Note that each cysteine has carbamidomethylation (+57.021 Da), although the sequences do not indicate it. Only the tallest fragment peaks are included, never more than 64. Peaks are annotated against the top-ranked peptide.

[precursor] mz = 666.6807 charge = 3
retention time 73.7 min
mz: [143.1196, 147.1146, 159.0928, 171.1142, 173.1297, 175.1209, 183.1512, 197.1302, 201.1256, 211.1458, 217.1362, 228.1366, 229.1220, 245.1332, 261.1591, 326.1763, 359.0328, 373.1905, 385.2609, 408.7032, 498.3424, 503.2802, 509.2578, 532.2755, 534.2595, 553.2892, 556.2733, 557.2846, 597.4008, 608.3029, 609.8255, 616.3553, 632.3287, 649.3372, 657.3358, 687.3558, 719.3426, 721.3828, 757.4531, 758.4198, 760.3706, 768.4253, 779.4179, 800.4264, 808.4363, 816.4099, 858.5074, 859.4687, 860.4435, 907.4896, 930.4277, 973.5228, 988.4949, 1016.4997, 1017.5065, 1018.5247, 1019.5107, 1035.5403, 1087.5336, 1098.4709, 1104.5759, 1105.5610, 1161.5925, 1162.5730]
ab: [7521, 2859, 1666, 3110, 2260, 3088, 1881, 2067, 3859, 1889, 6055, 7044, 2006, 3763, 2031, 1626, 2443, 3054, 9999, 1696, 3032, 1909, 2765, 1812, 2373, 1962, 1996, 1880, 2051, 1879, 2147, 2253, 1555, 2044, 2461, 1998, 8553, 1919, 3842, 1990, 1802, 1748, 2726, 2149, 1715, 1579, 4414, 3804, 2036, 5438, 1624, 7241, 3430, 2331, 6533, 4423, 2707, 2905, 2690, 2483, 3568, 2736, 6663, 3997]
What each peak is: 147.1146 -> y1, 261.1591 -> y2, 503.2802 -> y4, 534.2595 -> b5, 616.3553 -> y5, 719.3426 -> b7, 779.4179 -> y6, 860.4435 -> y16-H2O^2, 907.4896 -> y8, 1018.5247 -> y9-NH3, 1035.5403 -> y9
Sequence: YPSSVGQPFQGAYLEINK [very strong]
Explained intensity: 19%
Backbone bonds with an ion: 9 of 17
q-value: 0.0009
Measured neutral mass: 1997.020 Da
Order taken from the database: Y1-V5, G6-Q7, P8-F9, G11-A12, E15-I16

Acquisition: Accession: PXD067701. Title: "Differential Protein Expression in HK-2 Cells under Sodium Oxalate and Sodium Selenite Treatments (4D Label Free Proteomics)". Species of origin: Homo sapiens. Recorded for this sample: strain: HK-2; material: cells. Digestion of the proteins employed trypsin. Precursors were fragmented using HCD; instrument: Q Exactive.